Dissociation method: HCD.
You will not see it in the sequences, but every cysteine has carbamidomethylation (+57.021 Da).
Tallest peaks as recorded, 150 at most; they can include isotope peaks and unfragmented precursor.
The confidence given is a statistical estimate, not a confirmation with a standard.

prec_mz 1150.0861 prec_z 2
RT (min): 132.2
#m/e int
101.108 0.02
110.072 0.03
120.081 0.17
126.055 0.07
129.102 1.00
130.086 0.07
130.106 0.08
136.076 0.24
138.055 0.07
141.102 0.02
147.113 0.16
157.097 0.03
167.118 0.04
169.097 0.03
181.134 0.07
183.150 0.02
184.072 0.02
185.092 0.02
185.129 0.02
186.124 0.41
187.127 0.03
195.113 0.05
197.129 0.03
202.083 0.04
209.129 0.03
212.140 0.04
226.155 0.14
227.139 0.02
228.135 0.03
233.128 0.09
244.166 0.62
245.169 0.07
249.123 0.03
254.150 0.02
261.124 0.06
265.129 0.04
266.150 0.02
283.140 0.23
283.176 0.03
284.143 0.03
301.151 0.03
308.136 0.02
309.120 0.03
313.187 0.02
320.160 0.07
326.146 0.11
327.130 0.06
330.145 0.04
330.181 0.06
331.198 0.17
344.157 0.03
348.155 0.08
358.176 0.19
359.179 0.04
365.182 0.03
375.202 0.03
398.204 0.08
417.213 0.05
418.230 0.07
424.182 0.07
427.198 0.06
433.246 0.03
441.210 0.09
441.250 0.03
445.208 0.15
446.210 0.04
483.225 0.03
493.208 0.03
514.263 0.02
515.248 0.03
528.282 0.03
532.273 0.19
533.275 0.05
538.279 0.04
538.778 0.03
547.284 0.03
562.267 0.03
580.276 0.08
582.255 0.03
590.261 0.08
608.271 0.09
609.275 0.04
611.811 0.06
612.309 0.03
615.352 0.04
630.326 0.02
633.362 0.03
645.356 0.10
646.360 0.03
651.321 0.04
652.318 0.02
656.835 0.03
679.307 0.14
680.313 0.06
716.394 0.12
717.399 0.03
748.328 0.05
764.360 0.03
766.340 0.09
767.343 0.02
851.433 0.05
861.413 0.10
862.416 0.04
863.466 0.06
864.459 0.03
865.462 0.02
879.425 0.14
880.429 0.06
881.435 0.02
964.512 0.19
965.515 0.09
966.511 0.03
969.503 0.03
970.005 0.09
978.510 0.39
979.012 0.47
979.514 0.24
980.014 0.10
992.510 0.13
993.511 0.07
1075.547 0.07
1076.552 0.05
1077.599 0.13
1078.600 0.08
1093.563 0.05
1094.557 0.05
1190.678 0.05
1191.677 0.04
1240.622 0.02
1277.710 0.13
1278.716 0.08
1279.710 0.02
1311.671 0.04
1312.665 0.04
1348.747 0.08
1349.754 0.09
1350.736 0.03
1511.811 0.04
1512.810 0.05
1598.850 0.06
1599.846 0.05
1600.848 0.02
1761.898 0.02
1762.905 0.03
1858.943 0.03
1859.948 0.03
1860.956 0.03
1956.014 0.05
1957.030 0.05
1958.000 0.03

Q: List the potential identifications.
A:
#1 [Carbamyl]-DGKPPYSYASLITFAINSSPK (98%)

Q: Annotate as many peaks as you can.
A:
y1 147.113
y2 244.166
y3 331.198
y4 418.230
y5 532.273
y6 645.356
y7 716.394
y8 863.466
y9 964.512
y10 1077.599
y11 1190.678
y12 1277.710
y13 1348.747
y14 1511.811
y15 1598.850
y16 1761.898
y17 1858.943
y18 1956.014
y18(2+) 978.510
b3 344.157
b4 441.210
y1-H2O 129.102
y1-NH3 130.086
y2-H2O 226.155
y2-NH3 227.139
y3-H2O 313.187
y5-H2O 514.263
y5-NH3 515.248
y18-H2O(2+) 969.503
y18-NH3(2+) 970.005
b3-H2O 326.146
b3-NH3 327.130
b4-NH3 424.182
int(SP-CO) 157.097
int(PP-CO) 167.118
int(NS-H2O) 184.072
int(SP) 185.092
int(AI) 185.129
int(GK) 186.124
int(PP) 195.113
int(NS) 202.083
int(IN) 228.135
int(PY-CO) 233.128
int(TF) 249.123
int(PY) 261.124
int(GKP) 283.176
int(TFA) 320.160
int(PYS-H2O) 330.145
int(PYS) 348.155
int(PPY) 358.176
int(ITFA) 433.246
int(PPYS) 445.208
int(PYSYA) 582.255
int(PPYSY) 608.271
int(PPYSYA) 679.307
imm K 101.108
imm F 120.081
imm Y 136.076
y1-H2O M+1 130.106
int(GK) M+1 187.127
y2 M+1 245.169
int(PPY) M+1 359.179
int(PPYS) M+1 446.210
y5 M+1 533.275
int(PPYSY) M+1 609.275
y6 M+1 646.360
int(PPYSYA) M+1 680.313
y7 M+1 717.399
y9 M+1 965.515
y9 M+2 966.511
y18(2+) M+1 979.012
y18(2+) M+2 979.514
y18(2+) M+3 980.014
y10 M+1 1078.600
y11 M+1 1191.677
y12 M+1 1278.716
y12 M+2 1279.710
y13 M+1 1349.754
y14 M+1 1512.810
y15 M+1 1599.846
y15 M+2 1600.848
y16 M+1 1762.905
y17 M+1 1859.948
y17 M+2 1860.956
y18 M+1 1957.030

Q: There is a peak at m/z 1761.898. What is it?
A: The ion at m/z 1761.898 is y16, corresponding to the last 16 residues (YSYASLITFAINSSPK), charge 1+.